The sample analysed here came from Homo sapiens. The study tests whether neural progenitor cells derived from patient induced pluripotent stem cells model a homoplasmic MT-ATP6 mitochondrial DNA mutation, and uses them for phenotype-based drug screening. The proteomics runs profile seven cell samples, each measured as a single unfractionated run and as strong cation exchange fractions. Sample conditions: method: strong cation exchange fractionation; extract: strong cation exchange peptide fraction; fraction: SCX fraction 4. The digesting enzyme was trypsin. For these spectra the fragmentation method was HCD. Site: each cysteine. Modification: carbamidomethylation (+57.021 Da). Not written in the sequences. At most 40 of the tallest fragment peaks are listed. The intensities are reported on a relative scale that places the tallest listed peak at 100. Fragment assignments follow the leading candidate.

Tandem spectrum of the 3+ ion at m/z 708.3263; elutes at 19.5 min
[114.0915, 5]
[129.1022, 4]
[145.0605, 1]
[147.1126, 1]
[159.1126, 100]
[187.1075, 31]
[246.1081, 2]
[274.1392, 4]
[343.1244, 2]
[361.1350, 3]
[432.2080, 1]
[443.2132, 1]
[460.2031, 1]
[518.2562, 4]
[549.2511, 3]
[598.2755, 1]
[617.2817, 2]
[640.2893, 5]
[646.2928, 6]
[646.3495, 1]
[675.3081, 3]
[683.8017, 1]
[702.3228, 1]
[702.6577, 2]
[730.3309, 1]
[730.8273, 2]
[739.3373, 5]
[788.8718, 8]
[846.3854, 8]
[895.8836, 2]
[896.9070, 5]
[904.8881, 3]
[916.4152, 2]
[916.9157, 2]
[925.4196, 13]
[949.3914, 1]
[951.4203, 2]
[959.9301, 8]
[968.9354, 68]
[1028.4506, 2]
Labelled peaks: y1 at 147.1126, y5 at 518.2562, y6 at 646.3495, y11(2+) at 675.3081, y12(2+) at 739.3373, y13(2+) at 788.8718, y14(2+) at 846.3854, y15(2+) at 896.9070, y16(2+) at 925.4196, y16(3+) at 617.2817, y17(2+) at 968.9354, y17(3+) at 646.2928, b2 at 187.1075, b3 at 274.1392, b5 at 432.2080, y1-H2O at 129.1022, y12-H2O(2+) at 730.3309, y12-NH3(2+) at 730.8273, y16-H2O(2+) at 916.4152, y17-H2O(2+) at 959.9301, a2 at 159.1126, prec-H2O(3+) at 702.3228, int SG at 145.0605, int SGT at 246.1081, int SGTD at 361.1350, prec-H2O(3+) 13C at 702.6577, y16-H2O(2+) 13C at 916.9157
Candidate sequences:
  SVSGTDVQEECREKGGQEK | very high
Modified residues: only the fixed ones
Molecular formula: C83H139N27O36S
Calculated mass: 2121.9597 Da
Mass error: -1.2 ppm
Explained intensity: 91%
Bond coverage: 10 of 18
From protein: Nuclear autoantigenic sperm protein (NASP, P49321)
Protein positions: 244-262
Protein's organism: Homo sapiens
Precursor neutral mass: 2121.957 Da
Residues the ladder does not order: S1-V2, E9-E13, G15-E18